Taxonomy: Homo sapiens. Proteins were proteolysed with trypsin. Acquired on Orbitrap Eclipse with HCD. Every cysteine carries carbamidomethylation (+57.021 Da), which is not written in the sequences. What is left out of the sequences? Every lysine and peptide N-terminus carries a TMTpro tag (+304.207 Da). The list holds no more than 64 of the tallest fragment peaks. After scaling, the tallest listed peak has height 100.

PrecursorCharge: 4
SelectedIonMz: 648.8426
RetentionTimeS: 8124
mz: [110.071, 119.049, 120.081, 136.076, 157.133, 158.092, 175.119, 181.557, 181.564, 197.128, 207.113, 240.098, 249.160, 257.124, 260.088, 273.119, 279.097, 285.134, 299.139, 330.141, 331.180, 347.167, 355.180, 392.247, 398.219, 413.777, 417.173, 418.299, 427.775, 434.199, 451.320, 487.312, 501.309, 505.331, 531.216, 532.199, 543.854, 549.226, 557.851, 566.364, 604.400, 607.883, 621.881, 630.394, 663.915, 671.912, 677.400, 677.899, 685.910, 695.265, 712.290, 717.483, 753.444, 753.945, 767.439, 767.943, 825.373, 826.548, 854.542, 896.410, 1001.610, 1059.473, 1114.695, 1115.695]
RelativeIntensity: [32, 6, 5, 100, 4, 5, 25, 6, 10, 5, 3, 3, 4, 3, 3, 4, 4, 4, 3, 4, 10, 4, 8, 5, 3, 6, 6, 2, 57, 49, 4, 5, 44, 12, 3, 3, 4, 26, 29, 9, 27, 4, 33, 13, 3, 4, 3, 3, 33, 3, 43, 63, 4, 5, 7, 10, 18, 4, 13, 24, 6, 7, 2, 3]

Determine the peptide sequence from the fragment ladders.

Since the precursor at m/z 648.8426 has charge 4+, its neutral mass is 2591.341 Da.

Start at 19.018 (water plus a proton) and follow the y series from the C-terminus:
y1 175.119: +156.101 = R
y3 347.167: +172.048 = possibly D + G (order not shown)
y4 434.199: +87.032 = S
y5 549.226: +115.027 = D
y6 712.290: +163.064 = Y
y7 825.373: +113.083 = L/I
y8 896.410: +71.037 = A
y9 1059.473: +163.063 = Y
Step from the final y ion to the whole peptide (MH+): 1532.88 = residues left unassigned

From a start of one proton (1.007), the b ions read from the N-terminal end:
b1 392.247: +391.240 = S with the terminal +304.21
b2 505.331: +113.084 = L/I
b3 604.400: +99.069 = V
b4 717.483: +113.083 = L/I
b5 854.542: +137.059 = H
b6 1001.610: +147.068 = F
b7 1114.695: +113.085 = L/I

b 1114.695 plus y 1059.473 differs from the neutral mass plus two protons by 419.19 = residues left unassigned

Together the steps give SLVLHFL[419.19 Da]YALYDS[172.048 Da]R, with each open stretch written as its mass. Each L may be isoleucine.

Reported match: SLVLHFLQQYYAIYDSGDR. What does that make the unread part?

Gap 419.19 -> QQY (419.180)
Gap 172.048 -> GD (172.048)
Peptide mass: 2591.334 Da (calculated).

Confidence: 99%
Peaks accounted for: Imm-H (110.07), Imm-F (120.08), Imm-Y (136.08), y1-17 (158.09), y1 (175.12), int(QQ) (257.12), int(DSG) (260.09), y2-17 (273.12), int(YD) (279.10), int(HF) (285.13), y3-17 (330.14), y3 (347.17), b1 (392.25), int(LHF) (398.22), y4-17 (417.17), b5(2+) (427.78), y4 (434.20), b6(2+) (501.31), b2 (505.33), y5-18 (531.22), y5-17 (532.20), y5 (549.23), b7(2+) (557.85), b3 (604.40), b8(2+) (621.88), b9-17(2+) (677.40), b9-17(2+)+i (677.90), b9(2+) (685.91), y6-17 (695.27), y6 (712.29), b4 (717.48), b10(2+) (767.44), b10(2+)+i (767.94), y7 (825.37), a5 (826.55), b5 (854.54), y8 (896.41), b6 (1001.61), y9 (1059.47), b7 (1114.70), b7+i (1115.70)